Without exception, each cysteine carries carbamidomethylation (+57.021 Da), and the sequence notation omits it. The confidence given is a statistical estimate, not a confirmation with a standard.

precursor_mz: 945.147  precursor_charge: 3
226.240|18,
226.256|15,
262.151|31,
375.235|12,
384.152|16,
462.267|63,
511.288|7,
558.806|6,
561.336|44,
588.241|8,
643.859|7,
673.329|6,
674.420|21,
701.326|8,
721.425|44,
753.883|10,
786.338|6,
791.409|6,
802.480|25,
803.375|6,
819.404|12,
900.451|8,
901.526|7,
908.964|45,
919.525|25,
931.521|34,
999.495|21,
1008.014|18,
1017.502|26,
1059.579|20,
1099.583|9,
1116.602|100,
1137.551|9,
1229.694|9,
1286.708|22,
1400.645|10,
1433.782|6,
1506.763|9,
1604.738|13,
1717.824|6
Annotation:
262.151 y2 +SR
375.235 y3 +I
462.267 y4 +S
561.336 y5 +V
674.420 y6 +I
802.480 y7 +Q
931.521 y8 +E
1059.579 y9 +Q
1116.602 y10 +G
558.806 y10²⁺
1229.694 y11 +I
1286.708 y12 +G
643.859 y12²⁺
1433.782 y13 +F
908.964 y18²⁺
1008.014 y20²⁺ +PT
819.404 b8
1017.502 b10 +PT
1400.645 b15
1604.738 b17 +FG
1717.824 b18 +I
1099.583 y10-NH3
900.451 y18-NH3²⁺
511.288 b6-H3PO4
721.425 b8-H3PO4
919.525 b10-H3PO4
999.495 b10-H2O
1506.763 b17-H3PO4
791.409 a8
384.152 internal PGGGD
Leading candidate: VTGIAS(+79.97)PLPTPGGGDFGIGQEQIVSISR (strong, 90%); VT(+79.97)GIASPLPTPGGGDFGIGQEQIVSISR (very weak, 10%)
These differ only in where the modification sits.
Modifications: phosphorylation on S6; Chemical formula: C121H198N33O43P; Share of listed intensity explained: 88%; Backbone bonds with an ion: 14 of 27; Measured neutral mass: 2832.419 Da

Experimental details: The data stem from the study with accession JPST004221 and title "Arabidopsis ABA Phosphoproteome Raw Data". The biological material was derived from Arabidopsis thaliana. The peptides result from digestion with trypsin. The instrument was Q Exactive, and the fragmentation method was HCD.